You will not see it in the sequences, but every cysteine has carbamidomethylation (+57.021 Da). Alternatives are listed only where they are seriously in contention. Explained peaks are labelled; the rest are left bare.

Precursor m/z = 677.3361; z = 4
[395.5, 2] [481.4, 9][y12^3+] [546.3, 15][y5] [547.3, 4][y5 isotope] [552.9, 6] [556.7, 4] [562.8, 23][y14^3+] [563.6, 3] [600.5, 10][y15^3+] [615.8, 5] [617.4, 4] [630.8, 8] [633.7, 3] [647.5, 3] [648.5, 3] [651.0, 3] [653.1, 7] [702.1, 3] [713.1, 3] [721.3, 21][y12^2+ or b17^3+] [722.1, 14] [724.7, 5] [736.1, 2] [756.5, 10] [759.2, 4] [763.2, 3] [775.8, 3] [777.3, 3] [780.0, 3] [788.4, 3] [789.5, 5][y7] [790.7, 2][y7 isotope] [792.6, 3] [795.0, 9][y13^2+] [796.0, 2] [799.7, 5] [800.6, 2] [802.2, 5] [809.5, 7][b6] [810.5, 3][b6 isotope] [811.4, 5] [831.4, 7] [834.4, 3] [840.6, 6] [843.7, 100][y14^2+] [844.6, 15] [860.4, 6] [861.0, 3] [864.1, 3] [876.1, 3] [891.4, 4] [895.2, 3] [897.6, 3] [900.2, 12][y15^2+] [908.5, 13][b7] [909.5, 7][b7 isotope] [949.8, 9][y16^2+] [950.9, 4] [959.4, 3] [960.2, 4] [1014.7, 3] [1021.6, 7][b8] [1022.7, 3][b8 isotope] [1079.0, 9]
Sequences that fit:
- KFFQEEVLPFHAEWEKDGQVSR 99%
Elemental formula: C125H180N32O36; Calculated monoisotopic mass: 2705.3238 Da; Mass error: -3.1 ppm; Share of listed intensity explained: 56%; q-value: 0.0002; Observed mass: 2705.315 Da; Stretches of unproven order: K1-E6, H11-E15, K16-D17, G18-R22

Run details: The sample was taken from Gallus gallus. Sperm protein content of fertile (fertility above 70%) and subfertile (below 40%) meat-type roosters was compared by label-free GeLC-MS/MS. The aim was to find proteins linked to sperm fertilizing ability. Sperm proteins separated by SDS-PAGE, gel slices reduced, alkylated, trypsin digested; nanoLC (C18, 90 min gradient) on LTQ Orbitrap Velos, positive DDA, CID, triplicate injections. Sample conditions: material: spermatozoa. Enzyme: trypsin. Source instrument: LTQ Orbitrap Velos. Fragment tolerance: 0.5 m/z.